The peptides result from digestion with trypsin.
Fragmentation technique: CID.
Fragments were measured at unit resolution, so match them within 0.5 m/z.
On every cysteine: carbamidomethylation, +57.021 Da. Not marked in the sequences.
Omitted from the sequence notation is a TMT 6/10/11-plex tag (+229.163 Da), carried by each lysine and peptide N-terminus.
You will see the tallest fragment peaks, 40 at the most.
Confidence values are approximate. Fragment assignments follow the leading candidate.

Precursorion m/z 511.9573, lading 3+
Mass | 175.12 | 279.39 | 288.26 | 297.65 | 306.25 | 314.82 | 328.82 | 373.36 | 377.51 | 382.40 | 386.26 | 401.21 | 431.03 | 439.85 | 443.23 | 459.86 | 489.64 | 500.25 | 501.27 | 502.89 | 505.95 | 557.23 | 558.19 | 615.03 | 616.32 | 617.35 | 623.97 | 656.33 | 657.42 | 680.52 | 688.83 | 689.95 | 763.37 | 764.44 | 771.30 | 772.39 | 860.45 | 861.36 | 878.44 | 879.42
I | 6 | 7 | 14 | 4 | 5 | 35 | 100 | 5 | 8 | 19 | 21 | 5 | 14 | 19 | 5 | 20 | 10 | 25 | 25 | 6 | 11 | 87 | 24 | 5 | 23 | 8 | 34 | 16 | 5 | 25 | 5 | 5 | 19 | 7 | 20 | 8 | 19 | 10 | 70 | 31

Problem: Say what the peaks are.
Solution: y1 +R (175.12), y2 +I (288.26), y3 +I (401.21), y5 +TN (616.32), y6 +F (763.37), y6++ (382.40), y7 +D (878.44), y7++ (439.85), y8++ +V (489.64), b2 +VN (443.23), b3 +N (557.23), b4 +V (656.33), b4++ (328.82), b5 +D (771.30), b5++ (386.26), b6++ +F (459.86), b9++ +TNI (623.97), b10++ +I (680.52), y7-H2O (860.45), parent-H2O+++ (505.95), b3 13C (558.19), y5 13C (617.35), b4 13C (657.42), y6 13C (764.44), b5 13C (772.39), y7-H2O 13C (861.36), y7 13C (879.42)

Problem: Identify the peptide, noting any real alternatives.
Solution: VNNVDFTNIIR, probability 99%

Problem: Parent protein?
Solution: Tight junction protein 1 (TJP1, Q07157), residues 470 to 480.

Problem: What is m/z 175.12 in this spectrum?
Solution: m/z 175.12, ion y1, the last residue (R), charge 1+.